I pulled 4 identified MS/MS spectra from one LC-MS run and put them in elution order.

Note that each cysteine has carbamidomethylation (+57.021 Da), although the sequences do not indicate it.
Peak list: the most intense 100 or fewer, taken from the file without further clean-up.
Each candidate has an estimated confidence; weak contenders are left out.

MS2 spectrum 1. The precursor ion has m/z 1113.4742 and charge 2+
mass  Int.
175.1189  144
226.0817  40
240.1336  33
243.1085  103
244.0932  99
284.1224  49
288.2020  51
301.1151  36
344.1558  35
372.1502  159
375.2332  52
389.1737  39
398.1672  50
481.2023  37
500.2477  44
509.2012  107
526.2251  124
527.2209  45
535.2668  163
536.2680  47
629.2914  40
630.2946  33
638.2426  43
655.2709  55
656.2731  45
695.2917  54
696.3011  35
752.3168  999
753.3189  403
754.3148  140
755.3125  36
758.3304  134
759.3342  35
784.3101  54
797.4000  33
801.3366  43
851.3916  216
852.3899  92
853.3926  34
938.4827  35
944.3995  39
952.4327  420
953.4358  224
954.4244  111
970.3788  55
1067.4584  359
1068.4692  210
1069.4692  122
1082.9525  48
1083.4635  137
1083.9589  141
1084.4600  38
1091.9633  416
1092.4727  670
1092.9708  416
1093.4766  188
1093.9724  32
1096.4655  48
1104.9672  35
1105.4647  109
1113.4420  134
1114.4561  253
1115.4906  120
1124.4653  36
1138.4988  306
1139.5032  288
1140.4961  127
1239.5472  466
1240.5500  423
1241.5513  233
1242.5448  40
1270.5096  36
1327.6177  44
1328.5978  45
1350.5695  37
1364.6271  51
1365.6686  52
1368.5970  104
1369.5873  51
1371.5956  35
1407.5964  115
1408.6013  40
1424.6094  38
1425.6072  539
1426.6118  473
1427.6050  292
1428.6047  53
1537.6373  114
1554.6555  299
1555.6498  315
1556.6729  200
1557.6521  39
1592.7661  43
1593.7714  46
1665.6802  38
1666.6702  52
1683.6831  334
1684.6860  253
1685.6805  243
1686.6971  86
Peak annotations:
- 175.1189: y1 +R
- 288.2020: y2 +L
- 375.2332: y3 +S
- 535.2668: y4 +C
- 695.2917: y5 +C
- 752.3168: y6 +G
- 851.3916: y7 +V
- 952.4327: y8 +T
- 1067.4584: y9 +D
- 1138.4988: y10 +A
- 1239.5472: y11 +T
- 1368.5970: y12 +E
- 1425.6072: y13 +G
- 1554.6555: y14 +E
- 1683.6831: y15 +E
- 243.1085: b3 +AGN
- 372.1502: b4 +E
- 801.3366: b7 +K(+43.01)EE
- 1350.5695: y12-18
- 1407.5964: y13-18
- 1537.6373: y14-17
- 1665.6802: y15-18
- 1666.6702: y15-17
- 226.0817: b3-17
- 526.2251: b5-17
- 655.2709: b6-17
- 784.3101: b7-17
- 970.3788: b9-17
- 344.1558: a4
- 1104.9672: parent-17(2+)
- 244.0932: int(NE)
- 301.1151: int(GNE)
- 536.2680: y4 isotope
- 656.2731: b6-17 isotope
- 696.3011: y5 isotope
- 753.3189: y6 isotope
- 852.3899: y7 isotope
- 853.3926: y7 2nd isotope
- 953.4358: y8 isotope
- 1068.4692: y9 isotope
- 1069.4692: y9 2nd isotope
- 1139.5032: y10 isotope
- 1240.5500: y11 isotope
- 1241.5513: y11 2nd isotope
- 1242.5448: y11 3rd isotope
- 1408.6013: y13-18 isotope
- 1426.6118: y13 isotope
- 1427.6050: y13 2nd isotope
- 1428.6047: y13 3rd isotope
- 1555.6498: y14 isotope
- 1684.6860: y15 isotope
- 1685.6805: y15 2nd isotope
- 1686.6971: y15 3rd isotope
Best hit: AGNEK(+43.01)EEGETADTVGCCSLR
Assignment confidence: high, 99%
Close rivals: n/a

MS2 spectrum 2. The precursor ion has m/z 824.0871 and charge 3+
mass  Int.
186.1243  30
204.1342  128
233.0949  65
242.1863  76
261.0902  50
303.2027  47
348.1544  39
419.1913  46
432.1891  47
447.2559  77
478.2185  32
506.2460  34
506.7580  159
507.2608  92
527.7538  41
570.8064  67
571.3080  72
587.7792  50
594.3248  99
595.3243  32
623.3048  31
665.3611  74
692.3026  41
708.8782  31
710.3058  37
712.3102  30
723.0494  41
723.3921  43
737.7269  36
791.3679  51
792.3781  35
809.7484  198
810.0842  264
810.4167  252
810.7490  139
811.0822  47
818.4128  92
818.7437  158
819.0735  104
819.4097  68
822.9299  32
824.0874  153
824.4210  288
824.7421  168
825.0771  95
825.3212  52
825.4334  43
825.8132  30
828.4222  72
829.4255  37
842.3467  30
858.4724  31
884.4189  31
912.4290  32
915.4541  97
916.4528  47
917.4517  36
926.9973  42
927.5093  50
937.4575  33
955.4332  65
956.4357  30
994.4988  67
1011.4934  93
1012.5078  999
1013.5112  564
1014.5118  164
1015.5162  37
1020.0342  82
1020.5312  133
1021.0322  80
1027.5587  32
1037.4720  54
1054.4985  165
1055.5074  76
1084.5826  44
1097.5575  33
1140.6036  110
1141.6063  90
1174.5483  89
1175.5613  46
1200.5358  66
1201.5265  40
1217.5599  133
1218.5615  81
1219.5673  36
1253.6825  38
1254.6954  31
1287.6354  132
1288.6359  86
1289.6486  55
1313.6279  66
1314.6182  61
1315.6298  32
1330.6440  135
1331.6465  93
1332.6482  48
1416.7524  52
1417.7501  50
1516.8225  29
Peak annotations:
- 204.1342: y2 +GK
- 303.2027: y3 +V
- 447.2559: y5 +GS
- 594.3248: y6 +F
- 665.3611: y7 +A
- 828.4222: y8 +Y
- 915.4541: y9 +S
- 1012.5078: y10 +P
- 506.7580: y10(2+)
- 1140.6036: y11 +K
- 570.8064: y11(2+)
- 1253.6825: y12 +L
- 1416.7524: y13 +Y
- 708.8782: y13(2+)
- 858.4724: y16(2+) +SIV
- 926.9973: y17(2+) +H
- 1020.0342: y19(2+) +GE
- 432.1891: b3 +(+43.01)-MEK
- 842.3467: b7
- 955.4332: b8 +I
- 478.2185: b8(2+)
- 1054.4985: b9 +V
- 527.7538: b9(2+)
- 1217.5599: b10 +Y
- 1330.6440: b11 +L
- 186.1243: y2-18
- 994.4988: y10-18
- 1037.4720: b9-17
- 1200.5358: b10-17
- 1313.6279: b11-17
- 818.4128: parent-17(3+)
- 824.0874: parent(3+)
- 242.1863: int(LK)
- 348.1544: int(PSY)
- 419.1913: int(PSYA)
- 507.2608: y10(2+) isotope
- 571.3080: y11(2+) isotope
- 595.3243: y6 isotope
- 818.7437: parent-17(3+) isotope
- 819.0735: parent-17(3+) 2nd isotope
- 819.4097: parent-17(3+) 3rd isotope
- 824.4210: parent(3+) isotope
- 829.4255: y8 isotope
- 916.4528: y9 isotope
- 917.4517: y9 2nd isotope
- 956.4357: b8 isotope
- 1013.5112: y10 isotope
- 1014.5118: y10 2nd isotope
- 1015.5162: y10 3rd isotope
- 1020.5312: y19(2+) isotope
- 1021.0322: y19(2+) 2nd isotope
- 1055.5074: b9 isotope
- 1141.6063: y11 isotope
- 1218.5615: b10 isotope
- 1219.5673: b10 2nd isotope
- 1254.6954: y12 isotope
- 1331.6465: b11 isotope
- 1332.6482: b11 2nd isotope
- 1417.7501: y13 isotope
Best hit: (+43.01)-MEKGEHSIVYLKPSYAFGSVGK
Assignment confidence: high, 99%
Close rivals: n/a

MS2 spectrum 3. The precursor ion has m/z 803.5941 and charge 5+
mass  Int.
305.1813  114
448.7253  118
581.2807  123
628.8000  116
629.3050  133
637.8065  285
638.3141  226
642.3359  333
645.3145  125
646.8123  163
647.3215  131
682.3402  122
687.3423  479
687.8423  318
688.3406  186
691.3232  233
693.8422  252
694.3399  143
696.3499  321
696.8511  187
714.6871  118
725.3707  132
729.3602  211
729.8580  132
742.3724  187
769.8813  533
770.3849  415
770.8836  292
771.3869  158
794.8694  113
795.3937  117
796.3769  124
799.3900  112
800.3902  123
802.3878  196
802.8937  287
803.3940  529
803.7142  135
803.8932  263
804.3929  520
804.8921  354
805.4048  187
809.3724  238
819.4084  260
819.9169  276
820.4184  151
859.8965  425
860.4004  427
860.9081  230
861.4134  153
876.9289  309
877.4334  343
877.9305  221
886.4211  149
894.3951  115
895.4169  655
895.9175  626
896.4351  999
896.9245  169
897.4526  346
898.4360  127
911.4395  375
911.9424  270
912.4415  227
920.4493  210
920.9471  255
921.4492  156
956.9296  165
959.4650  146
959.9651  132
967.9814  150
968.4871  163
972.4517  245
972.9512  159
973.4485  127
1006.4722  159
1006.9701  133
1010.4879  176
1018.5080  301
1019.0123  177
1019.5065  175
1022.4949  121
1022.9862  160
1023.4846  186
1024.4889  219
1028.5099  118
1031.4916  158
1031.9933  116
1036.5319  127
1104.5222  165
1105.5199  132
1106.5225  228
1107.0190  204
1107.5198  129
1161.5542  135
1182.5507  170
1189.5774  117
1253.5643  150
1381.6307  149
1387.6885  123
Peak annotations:
- 305.1813: y3 +ASK
- 645.3145: y7
- 742.3724: y8 +P
- 799.3900: y9 +G
- 896.4351: y10 +P
- 448.7253: y10(2+)
- 1024.4889: y12 +GA
- 1161.5542: y13 +H
- 581.2807: y13(2+)
- 693.8422: y15(2+) +PQ
- 729.3602: y16(2+) +A
- 809.3724: y17(2+) +C
- 859.8965: y18(2+) +T
- 895.4169: y19(2+) +A
- 1031.4916: y21(2+) +TK(+43.01)
- 646.8123: b12(2+)
- 696.3499: b13(2+) +V
- 769.8813: b14(2+) +F
- 819.4084: b15(2+) +V
- 876.9289: b16(2+) +D
- 920.4493: b17(2+) +S
- 886.4211: y19-18(2+)
- 972.4517: y20-17(2+)
- 1022.4949: y21-18(2+)
- 637.8065: b12-18(2+)
- 687.3423: b13-18(2+)
- 911.4395: b17-18(2+)
- 967.9814: b18-18(2+)
- 1018.5080: b19-18(2+)
- 638.3141: b12-18(2+) isotope
- 687.8423: b13-18(2+) isotope
- 688.3406: b13-18(2+) 2nd isotope
- 694.3399: y15(2+) isotope
- 696.8511: b13(2+) isotope
- 729.8580: y16(2+) isotope
- 770.3849: b14(2+) isotope
- 770.8836: b14(2+) 2nd isotope
- 771.3869: b14(2+) 3rd isotope
- 819.9169: b15(2+) isotope
- 820.4184: b15(2+) 2nd isotope
- 860.4004: y18(2+) isotope
- 860.9081: y18(2+) 2nd isotope
- 861.4134: y18(2+) 3rd isotope
- 877.4334: b16(2+) isotope
- 877.9305: b16(2+) 2nd isotope
- 895.9175: y19(2+) isotope
- 911.9424: b17-18(2+) isotope
- 912.4415: b17-18(2+) 2nd isotope
- 920.9471: b17(2+) isotope
- 921.4492: b17(2+) 2nd isotope
- 968.4871: b18-18(2+) isotope
- 972.9512: y20-17(2+) isotope
- 973.4485: y20-17(2+) 2nd isotope
- 1019.0123: b19-18(2+) isotope
- 1019.5065: b19-18(2+) 2nd isotope
- 1031.9933: y21(2+) isotope
Best hit: LVSNHSLHETSSVFVDSLTK(+43.01)ATCAPQHGAPGPGPADASK
Assignment confidence: fairly high, 85%
Close rivals: (+43.01)-LVSNHSLHETSSVFVDSLTKATCAPQHGAPGPGPADASK (very low, 10%)
These differ only in where the modification sits.

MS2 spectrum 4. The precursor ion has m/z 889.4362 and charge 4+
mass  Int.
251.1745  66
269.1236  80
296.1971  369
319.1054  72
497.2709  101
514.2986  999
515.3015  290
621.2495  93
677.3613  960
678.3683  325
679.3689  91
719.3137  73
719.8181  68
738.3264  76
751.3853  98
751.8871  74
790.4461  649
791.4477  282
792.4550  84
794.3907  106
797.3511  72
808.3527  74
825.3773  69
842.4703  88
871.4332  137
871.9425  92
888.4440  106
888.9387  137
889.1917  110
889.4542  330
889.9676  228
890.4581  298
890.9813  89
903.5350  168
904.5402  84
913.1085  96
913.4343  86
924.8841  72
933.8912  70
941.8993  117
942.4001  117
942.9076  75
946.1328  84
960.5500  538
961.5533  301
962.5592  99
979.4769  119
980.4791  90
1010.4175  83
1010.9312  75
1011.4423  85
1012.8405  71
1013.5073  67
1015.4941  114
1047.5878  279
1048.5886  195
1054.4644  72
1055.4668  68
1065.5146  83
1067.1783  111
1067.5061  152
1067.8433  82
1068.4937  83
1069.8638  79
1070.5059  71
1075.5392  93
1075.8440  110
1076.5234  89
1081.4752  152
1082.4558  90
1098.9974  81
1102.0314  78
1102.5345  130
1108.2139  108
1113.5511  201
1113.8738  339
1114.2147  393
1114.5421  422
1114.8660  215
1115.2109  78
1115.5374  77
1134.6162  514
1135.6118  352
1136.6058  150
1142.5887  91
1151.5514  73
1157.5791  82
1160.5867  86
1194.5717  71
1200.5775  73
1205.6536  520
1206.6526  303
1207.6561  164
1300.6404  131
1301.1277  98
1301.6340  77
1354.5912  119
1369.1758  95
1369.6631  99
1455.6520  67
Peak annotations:
- 514.2986: y4
- 677.3613: y5 +Y
- 790.4461: y6 +L
- 903.5350: y7 +L
- 960.5500: y8 +G
- 1047.5878: y9 +S
- 1134.6162: y10 +S
- 1205.6536: y11 +A
- 497.2709: y4-17
- 1076.5234: b10-18
- 269.1236: int(PGN)
- 515.3015: y4 isotope
- 678.3683: y5 isotope
- 679.3689: y5 2nd isotope
- 791.4477: y6 isotope
- 792.4550: y6 2nd isotope
- 904.5402: y7 isotope
- 961.5533: y8 isotope
- 962.5592: y8 2nd isotope
- 1048.5886: y9 isotope
- 1135.6118: y10 isotope
- 1136.6058: y10 2nd isotope
- 1206.6526: y11 isotope
- 1207.6561: y11 2nd isotope
Best hit: (+43.01)-ITVPGNFQGHSGAQCITCSYKASSGLLYPLER
Assignment confidence: fairly high, 90%
Close rivals: n/a

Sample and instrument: The analysed material came from Homo sapiens. Sample details: strain: LoVo. The peptides come from proteins digested with trypsin. MS/MS fragmentation: HCD.